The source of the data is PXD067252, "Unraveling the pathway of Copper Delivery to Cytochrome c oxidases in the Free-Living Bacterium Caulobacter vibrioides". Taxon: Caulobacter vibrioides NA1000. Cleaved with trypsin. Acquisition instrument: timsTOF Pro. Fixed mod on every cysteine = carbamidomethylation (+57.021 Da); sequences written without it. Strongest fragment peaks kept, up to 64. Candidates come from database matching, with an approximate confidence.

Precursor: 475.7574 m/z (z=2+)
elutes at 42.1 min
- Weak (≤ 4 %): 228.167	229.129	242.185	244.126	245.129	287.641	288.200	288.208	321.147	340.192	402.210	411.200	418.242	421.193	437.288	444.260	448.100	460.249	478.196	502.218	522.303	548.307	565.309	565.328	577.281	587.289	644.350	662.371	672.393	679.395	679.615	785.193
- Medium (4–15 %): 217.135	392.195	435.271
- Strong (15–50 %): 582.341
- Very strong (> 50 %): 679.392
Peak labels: 288.200: y2; 435.271: y3; 582.341: y4; 679.392: y5; 418.242: y7^2; 565.309: y4-17; 662.371: y5-17; 244.126: a3; 217.135: int. PF-28; 245.129: int. PF; 392.195: int. PFF
Peptide: DGVPFFLR (prob. 99%)
Mods: none; Chemical formula: C46H67N11O11; Monoisotopic mass: 949.5022 Da; Precursor mass error: -2.0 ppm; Intensity explained: 80%; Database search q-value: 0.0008; Neutral mass: 949.500 Da; Peptide ends: one end was not made by the enzyme; Order taken from the database: G2-V3, L7-R8